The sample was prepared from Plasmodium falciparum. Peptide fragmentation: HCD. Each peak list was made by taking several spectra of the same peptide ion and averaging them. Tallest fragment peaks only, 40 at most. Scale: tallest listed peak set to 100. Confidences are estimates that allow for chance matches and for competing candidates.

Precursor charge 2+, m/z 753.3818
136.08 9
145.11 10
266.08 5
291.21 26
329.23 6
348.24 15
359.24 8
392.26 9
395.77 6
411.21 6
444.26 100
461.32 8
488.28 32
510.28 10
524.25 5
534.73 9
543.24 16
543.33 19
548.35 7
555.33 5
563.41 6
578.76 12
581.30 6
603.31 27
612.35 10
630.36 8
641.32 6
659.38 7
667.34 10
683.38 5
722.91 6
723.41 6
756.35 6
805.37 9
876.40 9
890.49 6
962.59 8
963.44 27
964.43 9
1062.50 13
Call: (+144.10)-ALDVSASDDEIAR (prob. 99%)
Elemental formula: C59[13C]3H104N17[15N]O25; Explained intensity: 58%
Fragment assignments:
b3: 444.26
y4: 488.28
y5: 603.31
y9: 963.44
b4: 543.33
y10: 1062.50
intact tag: 145.11
b5-H2O: 612.35
y8: 876.40
y7: 805.37
y9 M+1: 964.43
b5: 630.36
y3: 359.24
b2: 329.23
b6-H2O: 683.38